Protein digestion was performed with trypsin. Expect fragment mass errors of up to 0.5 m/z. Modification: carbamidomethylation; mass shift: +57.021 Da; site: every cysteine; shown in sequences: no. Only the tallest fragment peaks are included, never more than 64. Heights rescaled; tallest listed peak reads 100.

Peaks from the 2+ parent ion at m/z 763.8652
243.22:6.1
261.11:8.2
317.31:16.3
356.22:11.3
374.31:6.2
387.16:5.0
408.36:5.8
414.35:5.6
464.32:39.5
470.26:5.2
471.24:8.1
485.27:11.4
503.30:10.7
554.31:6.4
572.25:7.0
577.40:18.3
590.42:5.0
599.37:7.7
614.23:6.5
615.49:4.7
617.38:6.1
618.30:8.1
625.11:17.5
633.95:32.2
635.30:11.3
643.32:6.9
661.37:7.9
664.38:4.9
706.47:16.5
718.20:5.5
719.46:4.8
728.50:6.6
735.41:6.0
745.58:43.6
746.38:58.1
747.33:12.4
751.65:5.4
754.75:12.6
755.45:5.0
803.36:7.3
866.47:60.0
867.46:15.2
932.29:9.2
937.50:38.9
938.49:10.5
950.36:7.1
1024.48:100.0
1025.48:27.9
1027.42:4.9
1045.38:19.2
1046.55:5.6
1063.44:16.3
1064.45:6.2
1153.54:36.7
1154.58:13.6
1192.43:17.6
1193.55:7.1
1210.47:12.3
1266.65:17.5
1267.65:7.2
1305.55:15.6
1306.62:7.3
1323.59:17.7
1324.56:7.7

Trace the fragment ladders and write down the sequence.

The 2+ precursor ion, m/z 763.8652, has neutral mass 1525.716 Da.

y ladder from the C-terminus, baseline water + proton = 19.018:
y 317.31: +298.29 = a stretch that the mass alone does not identify
y 464.32: +147.01 = F
y 577.40: +113.08 = L/I
y 706.47: +129.07 = E
y 866.47: +160.00 = C(+57.02)
y 937.50: +71.03 = A
y 1024.48: +86.98 = S
y 1153.54: +129.06 = E
y 1266.65: +113.11 = L/I
Last y ion to whole peptide (MH+): 260.07 = a mass that would fit E + M, or F + L/I, or L/I + M(+15.99), or P + Y

Start at 1.007 (a proton) and follow the b series from the N-terminus:
b2 261.11: +260.10 = a mass that would fit E + M, or F + L/I, or L/I + M(+15.99), or P + Y
b3 374.31: +113.20 = L/I
b4 503.30: +128.99 = E
b6 661.37: +158.07 = a mass that would fit A + S, or G + T
b8 950.36: +288.99 = a mass that would fit C(+57.02) + E
b9 1063.44: +113.08 = L/I
b10 1210.47: +147.03 = F
b11 1323.59: +113.12 = L/I
Remaining mass between the last b ion and MH+ - H2O: 185.12 = a mass that would fit A + N, or G + K/Q

These singly charged ions give only part of the sequence: [260.10]LESACELFL[185.12]. Read L as L or I.

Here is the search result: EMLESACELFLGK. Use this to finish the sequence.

EM accounts for the 260.10 gap (calc. 260.083).
GK accounts for the 185.12 gap (calc. 185.116).
The whole peptide comes to 1525.716 Da, against 1525.716 measured.

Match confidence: firm, 99%
What each peak is: 1024.48 y9, 866.47 y7, 464.32 y4, 937.50 y8, 1153.54 y10, 633.95 y11++, 1025.48 y9 13C, 1045.38 b9-H2O, 577.40 y5, 1323.59 b11, 1192.43 b10-H2O, 1266.65 y11, 706.47 y6, 1063.44 b9, 317.31 y3, 1305.55 b11-H2O, 867.46 y7 13C, 1154.58 y10 13C, 754.75 prec-H2O++, 1210.47 b10, 485.27 b4-H2O, 356.22 b3-H2O, 503.30 b4, 938.49 y8 13C, 932.29 b8-H2O, 261.11 b2, 661.37 b6, 1324.56 b11 13C, 803.36 b7-H2O, 1267.65 y11 13C, 950.36 b8, 572.25 b5-H2O, 643.32 b6-H2O, 374.31 b3, 1064.45 b9 13C, 243.22 b2-H2O, 1046.55 b9-H2O 13C